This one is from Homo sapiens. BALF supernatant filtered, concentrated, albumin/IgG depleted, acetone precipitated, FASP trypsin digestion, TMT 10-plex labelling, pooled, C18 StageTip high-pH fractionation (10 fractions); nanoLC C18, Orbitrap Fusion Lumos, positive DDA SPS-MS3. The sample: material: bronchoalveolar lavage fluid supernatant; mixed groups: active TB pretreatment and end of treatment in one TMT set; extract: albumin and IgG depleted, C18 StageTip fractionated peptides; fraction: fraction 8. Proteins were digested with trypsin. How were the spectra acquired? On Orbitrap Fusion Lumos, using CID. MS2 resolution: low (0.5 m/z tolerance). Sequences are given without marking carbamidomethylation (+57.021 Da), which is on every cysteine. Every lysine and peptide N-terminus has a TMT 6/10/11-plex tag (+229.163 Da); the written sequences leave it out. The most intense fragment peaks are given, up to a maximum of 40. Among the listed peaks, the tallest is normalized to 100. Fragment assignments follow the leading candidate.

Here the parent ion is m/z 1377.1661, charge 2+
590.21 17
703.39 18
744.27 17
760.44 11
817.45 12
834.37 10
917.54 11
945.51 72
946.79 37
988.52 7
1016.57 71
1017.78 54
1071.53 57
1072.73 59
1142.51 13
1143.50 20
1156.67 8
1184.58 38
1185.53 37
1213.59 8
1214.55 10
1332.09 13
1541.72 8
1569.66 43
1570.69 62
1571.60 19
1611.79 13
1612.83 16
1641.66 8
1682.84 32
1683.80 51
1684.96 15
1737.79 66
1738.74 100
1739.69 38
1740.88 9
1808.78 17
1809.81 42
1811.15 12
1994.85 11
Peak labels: 744.27 [y5]; 1071.53 [y8]; 1142.51 [y9]; 1213.59 [y10]; 1569.66 [y13]; 1737.79 [y15]; 1808.78 [y16]; 590.21 [b3]; 703.39 [b4]; 760.44 [b5]; 817.45 [b6]; 945.51 [b7]; 1016.57 [b8]; 1184.58 [b10]; 1611.79 [b14]; 1682.84 [b15]; 917.54 [a7]; 988.52 [a8]; 1156.67 [a10]
ID: LSCIGGQAPAPVCAAPMVFFDCR, 0.99
Mods: only the fixed ones
Precursor mass error: +0.6 ppm
Organism: Homo sapiens
Neutral mass: 2752.318 Da
Order not shown by the fragments: L1-C3, P9-A10, P11-C13, P16-V18, F19-R23